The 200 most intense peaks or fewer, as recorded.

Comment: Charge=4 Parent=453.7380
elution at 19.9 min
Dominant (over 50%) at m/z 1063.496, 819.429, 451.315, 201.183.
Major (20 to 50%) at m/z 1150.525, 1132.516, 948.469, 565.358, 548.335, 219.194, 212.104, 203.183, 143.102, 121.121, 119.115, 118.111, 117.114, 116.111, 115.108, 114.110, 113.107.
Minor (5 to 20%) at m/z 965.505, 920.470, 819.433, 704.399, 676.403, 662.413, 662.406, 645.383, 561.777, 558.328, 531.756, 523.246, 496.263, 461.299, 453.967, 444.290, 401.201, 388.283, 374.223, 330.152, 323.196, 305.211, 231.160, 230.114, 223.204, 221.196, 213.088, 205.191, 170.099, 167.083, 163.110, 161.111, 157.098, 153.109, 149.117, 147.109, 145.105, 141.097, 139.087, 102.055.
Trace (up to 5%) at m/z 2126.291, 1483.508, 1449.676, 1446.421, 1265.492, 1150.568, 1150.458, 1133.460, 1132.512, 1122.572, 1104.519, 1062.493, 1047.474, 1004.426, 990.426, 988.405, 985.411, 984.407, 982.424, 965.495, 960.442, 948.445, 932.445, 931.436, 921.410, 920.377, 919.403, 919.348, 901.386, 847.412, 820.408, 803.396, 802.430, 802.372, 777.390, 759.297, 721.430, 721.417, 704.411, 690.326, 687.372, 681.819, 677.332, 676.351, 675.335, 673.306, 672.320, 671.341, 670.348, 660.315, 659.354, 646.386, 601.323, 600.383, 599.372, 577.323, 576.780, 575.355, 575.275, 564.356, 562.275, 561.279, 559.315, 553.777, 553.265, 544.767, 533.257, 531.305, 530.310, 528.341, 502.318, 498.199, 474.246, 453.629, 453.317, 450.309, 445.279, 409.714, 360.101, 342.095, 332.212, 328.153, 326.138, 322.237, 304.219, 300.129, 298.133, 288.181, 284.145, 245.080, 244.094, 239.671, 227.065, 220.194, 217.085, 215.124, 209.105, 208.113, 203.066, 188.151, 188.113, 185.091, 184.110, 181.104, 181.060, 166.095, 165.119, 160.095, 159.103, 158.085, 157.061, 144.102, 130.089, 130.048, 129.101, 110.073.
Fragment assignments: E immonium (102.055), tag reporter (113.107), tag reporter (114.110), tag reporter (115.108), tag reporter (116.111), tag reporter (117.114), tag reporter (118.111), tag reporter (119.115), tag reporter (121.121), internal-SP-CO (157.098), internal-SP-H2O (167.083), internal-SP (185.091), internal-DS (203.066), internal-PN (212.104), b1++ (231.160), internal-NE (244.094), b2++ (288.181), whole tag (305.211), y3-NH3++ (323.196), internal-DED-H2O (342.095), internal-DED (360.101), y1 (451.315), b6-H2O++ (523.246), y2-NH3 (548.335), b2-NH3 (558.328), y2 (565.358), b2 (575.355), y3-NH3 (645.383), y3-NH3 13C (646.386), y3 (662.413), a3 (676.403), b3-NH3 (687.372), b3 (704.399), b4 (819.429), a5 (920.470), b5-NH3 (931.436), b5-NH3 13C (932.445), b5 (948.469), b6 (1063.496), b7-H2O (1132.516), b7 (1150.525)
ID: [+304.2054]-RNEDEDSPNK[+304.2054]
Assignment confidence: near certain, 99%
Error: -2.3 ppm | Share of listed intensity explained: 57% | Backbone bonds with an ion: 9 of 9 | Protein match: Large ribosomal subunit protein eL31 (RPL31, P62899) | Residues: 92-101 | Stretches of unproven order: none

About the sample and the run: Derived from Homo sapiens. Cleaved with trypsin. MS instrument: TripleTOF 5600.